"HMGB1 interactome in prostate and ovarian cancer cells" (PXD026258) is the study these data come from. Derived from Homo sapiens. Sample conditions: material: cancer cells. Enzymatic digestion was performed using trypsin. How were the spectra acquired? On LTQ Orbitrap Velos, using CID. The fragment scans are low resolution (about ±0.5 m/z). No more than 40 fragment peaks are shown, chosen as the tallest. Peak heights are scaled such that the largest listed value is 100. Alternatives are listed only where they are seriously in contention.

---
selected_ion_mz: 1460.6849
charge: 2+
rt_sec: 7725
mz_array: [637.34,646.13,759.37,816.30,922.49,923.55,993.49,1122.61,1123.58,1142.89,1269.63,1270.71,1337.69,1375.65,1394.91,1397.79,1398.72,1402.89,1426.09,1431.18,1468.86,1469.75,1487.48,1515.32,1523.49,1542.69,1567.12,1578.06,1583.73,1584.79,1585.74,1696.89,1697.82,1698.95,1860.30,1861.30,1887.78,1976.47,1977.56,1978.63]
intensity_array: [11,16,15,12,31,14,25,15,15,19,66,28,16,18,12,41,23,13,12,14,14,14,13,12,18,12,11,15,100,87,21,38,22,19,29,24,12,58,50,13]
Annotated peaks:
* 646.13 = y5+
* 759.37 = y6+ +L
* 922.49 = y7+ +Y
* 993.49 = y8+ +A
* 1122.61 = y9+ +E
* 1269.63 = y10+ +F
* 1397.79 = y11+ +Q
* 1468.86 = y12+ +A
* 1583.73 = y13+ +D
* 1696.89 = y14+ +I
* 1142.89 = y19++
* 637.34 = b5+
* 1337.69 = b11+
* 1523.49 = b13+ +DA
* 923.55 = y7+ iso1
* 1270.71 = y10+ iso1
* 1398.72 = y11+ iso1
* 1469.75 = y12+ iso1
* 1584.79 = y13+ iso1
* 1697.82 = y14+ iso1
Peptide matches: {"EESYQPIVDYIDAQFEAYLQEELK": "99%"}
Formula: C133H194N28O46
Precursor mass error: -5.1 ppm
Cleavages seen: 11 of 23
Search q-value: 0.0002
Species: Homo sapiens
Measured neutral mass: 2919.355 Da